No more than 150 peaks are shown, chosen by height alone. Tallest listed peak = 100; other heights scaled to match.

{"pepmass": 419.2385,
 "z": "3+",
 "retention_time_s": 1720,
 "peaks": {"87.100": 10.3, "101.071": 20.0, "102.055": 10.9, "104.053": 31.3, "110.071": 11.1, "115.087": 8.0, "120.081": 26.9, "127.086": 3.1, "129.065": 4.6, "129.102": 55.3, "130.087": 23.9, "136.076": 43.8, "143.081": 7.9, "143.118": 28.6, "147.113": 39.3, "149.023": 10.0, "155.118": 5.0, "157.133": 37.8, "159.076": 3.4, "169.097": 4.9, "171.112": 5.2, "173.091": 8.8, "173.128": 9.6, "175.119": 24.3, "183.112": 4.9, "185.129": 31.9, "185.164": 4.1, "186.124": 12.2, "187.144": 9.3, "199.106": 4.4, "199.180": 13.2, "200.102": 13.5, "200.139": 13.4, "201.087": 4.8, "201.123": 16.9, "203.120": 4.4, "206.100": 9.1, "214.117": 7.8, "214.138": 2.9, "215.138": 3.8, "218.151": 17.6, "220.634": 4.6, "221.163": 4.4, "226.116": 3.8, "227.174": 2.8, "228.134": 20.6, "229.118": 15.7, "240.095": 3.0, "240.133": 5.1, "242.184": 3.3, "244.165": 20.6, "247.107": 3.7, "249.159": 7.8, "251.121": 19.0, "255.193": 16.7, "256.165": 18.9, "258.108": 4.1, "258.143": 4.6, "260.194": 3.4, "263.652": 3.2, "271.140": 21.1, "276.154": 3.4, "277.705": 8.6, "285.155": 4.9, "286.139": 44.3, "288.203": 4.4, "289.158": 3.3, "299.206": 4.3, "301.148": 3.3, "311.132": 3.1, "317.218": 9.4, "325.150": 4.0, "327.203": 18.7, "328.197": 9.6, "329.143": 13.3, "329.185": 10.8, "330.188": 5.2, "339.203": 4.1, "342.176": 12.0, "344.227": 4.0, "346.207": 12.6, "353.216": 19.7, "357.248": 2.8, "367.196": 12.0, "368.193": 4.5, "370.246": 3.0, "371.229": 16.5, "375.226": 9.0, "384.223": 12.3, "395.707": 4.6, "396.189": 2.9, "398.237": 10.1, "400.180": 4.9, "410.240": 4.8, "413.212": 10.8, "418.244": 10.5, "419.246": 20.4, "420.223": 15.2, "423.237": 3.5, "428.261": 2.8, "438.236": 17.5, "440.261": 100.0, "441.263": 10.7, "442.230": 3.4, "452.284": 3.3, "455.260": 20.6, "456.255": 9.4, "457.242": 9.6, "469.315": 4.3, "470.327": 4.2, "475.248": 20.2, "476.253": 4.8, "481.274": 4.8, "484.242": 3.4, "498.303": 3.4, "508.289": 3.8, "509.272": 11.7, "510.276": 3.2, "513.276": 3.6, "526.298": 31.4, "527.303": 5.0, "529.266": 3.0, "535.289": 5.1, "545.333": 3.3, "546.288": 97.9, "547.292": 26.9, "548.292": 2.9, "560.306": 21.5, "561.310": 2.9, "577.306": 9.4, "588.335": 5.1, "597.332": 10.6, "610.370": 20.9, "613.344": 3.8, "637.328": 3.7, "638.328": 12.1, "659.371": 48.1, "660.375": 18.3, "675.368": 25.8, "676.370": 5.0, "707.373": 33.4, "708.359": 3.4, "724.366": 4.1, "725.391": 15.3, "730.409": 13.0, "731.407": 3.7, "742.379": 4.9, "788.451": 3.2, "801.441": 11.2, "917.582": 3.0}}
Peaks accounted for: 546.288 is y5; 129.102 is y1-H2O; 659.371 is y6; 147.113 is y1; 157.133 is a2; 185.129 is b2; 526.298 is b6; 547.292 is y5 isotope; 130.087 is y1-NH3; 271.140 is internal AAQ; 455.260 is b5; 475.248 is y4; 101.071 is immonium Q; 256.165 is b3; 327.203 is b4; 660.375 is y6 isotope; 218.151 is y2; 438.236 is b5-NH3; 201.123 is y2-NH3; 200.139 is y2-H2O; 329.143 is internal AEQ; 730.409 is y7; 346.207 is y3; 384.223 is internal QAAI; 342.176 is internal AAAQ; 509.272 is b6-NH3; 801.441 is y8; 102.055 is immonium E; 329.185 is y3-NH3; 597.332 is b7; 328.197 is y3-H2O; 457.242 is y4-H2O; 456.255 is y9-H2O++; 214.117 is internal AAA; 330.188 is y3-NH3 isotope; 527.303 is b6 isotope; 400.180 is internal AEQA; 476.253 is y4 isotope; 299.206 is a4; 508.289 is b6-H2O; 731.407 is y7 isotope; 498.303 is a6; 442.230 is internal IAEQ; 510.276 is b6-NH3 isotope; 311.132 is internal AEQ-H2O; 529.266 is y5-NH3; 548.292 is y5 2nd isotope
Putative IDs:
#1 LAAAQAAIAEQAK (very strong, 99%)
Modifications: none | Formula: C54H94N16O18 | Calculated mass: 1254.6932 Da | Cleavages seen: 11 of 12 | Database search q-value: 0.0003 | Neutral mass: 1254.694 Da | Order not shown by the fragments: L1-A2

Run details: Peptides were produced with trypsin as the protease.